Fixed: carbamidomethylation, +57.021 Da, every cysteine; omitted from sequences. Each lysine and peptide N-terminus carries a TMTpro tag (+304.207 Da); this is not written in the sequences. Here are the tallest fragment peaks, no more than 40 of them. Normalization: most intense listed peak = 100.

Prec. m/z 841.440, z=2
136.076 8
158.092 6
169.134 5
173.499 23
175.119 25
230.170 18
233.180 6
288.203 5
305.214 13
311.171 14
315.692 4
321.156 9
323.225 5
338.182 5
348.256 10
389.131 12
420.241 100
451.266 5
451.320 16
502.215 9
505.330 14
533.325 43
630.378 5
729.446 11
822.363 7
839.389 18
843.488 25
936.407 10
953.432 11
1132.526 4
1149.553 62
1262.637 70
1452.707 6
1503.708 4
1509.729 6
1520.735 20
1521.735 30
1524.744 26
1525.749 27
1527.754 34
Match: DIPVNPMCIYR (0.99)
Elemental formula: C68[13C]7H121N17[15N]2O20S2
Matched intensity: 67%
Cleavages seen: 8 of 10
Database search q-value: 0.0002
Precursor neutral mass: 1680.865 Da
Assignments: 175.119 -> y1+; 338.182 -> y2+; 451.266 -> y3+; 839.389 -> y6+; 953.432 -> y7+; 1149.553 -> y9+; 1262.637 -> y10+; 420.241 -> b1+; 533.325 -> b2+; 630.378 -> b3+; 729.446 -> b4+; 843.488 -> b5+; 158.092 -> y1-NH3+; 321.156 -> y2-NH3+; 822.363 -> y6-NH3+; 936.407 -> y7-NH3+; 1132.526 -> y9-NH3+; 505.330 -> a2+; 311.171 -> PVN internal; 389.131 -> PMC internal; 502.215 -> PMCI internal; 136.076 -> Imm-Y; 305.214 -> whole tag

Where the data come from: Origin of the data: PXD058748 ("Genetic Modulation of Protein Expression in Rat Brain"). The sample comes from Rattus norvegicus. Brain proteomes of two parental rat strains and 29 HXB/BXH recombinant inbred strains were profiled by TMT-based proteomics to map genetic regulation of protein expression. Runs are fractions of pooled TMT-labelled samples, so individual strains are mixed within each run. Sample details: material: whole brain. Protein cleavage by trypsin. MS/MS on Orbitrap Fusion, fragmentation by HCD.